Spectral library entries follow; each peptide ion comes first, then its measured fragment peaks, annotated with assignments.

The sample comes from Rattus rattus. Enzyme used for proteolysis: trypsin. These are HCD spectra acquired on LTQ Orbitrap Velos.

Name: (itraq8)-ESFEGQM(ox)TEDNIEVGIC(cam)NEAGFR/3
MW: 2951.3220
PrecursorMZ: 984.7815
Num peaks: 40
133.043 17 immonium C(cam)
175.119 64 y1+
186.088 17
201.183 29
203.184 22
219.195 25
230.076 27
231.083 21
275.082 17
341.110 17
379.209 29 y3+
404.123 22 int C(cam)NE
429.089 196
434.252 137 b1+
444.901 20
445.120 999
450.245 49 y4+
460.166 16 int TEDN
475.156 19 int C(cam)NEA
521.283 59 b2+
565.260 44
640.355 17 a3+
650.340 23 b3-H2O+
668.351 47 b3+
693.333 26 y6+
797.395 106 b4+
851.375 22
851.884 42
853.361 80 y7+
966.447 29 y8+
967.443 38
982.476 98 b6+
1006.444 20 y9-NH3+
1023.468 242 y9+
1122.535 82 y10+
1123.541 89 y10+ 13C
1129.510 22 b7+
1130.512 27 b7+ 13C
1251.576 51 y11+
1252.578 69 y11+ 13C
Est. probability: 0.99

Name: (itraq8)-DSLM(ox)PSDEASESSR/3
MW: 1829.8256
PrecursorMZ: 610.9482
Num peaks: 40
157.097 143 int PS-CO
175.119 102 y1+
185.092 80 int PS
245.079 43 int DE
282.108 83 int PSD-H2O
300.119 161 int PSD
301.675 42
331.173 70 y3-H2O+
349.183 156 y3+
355.070 56
356.070 82
420.236 362 b1+
429.089 81
429.162 96 int PSDE
445.120 334
478.225 63 y4+
479.273 68 a2+
489.258 296 b2-H2O+
500.199 48 int PSDEA
507.269 738 b2+
532.728 70 y10++
547.247 43 y5-H2O+
565.257 243 y5+
574.348 65
583.612 53
589.615 109 precursor-CH4SO+++
592.358 230 a3+
602.342 350 b3-H2O+
620.353 999 b3+
636.295 337 y6+
703.390 231 b4-CH4SO+
747.327 96 y7-H2O+
765.338 295 y7+
767.389 462 b4+
880.364 280 y8+
949.386 62 y9-H2O+
967.397 218 y9+
977.382 46
1046.438 137 y10-H2O+
1064.450 582 y10+
Est. probability: 0.99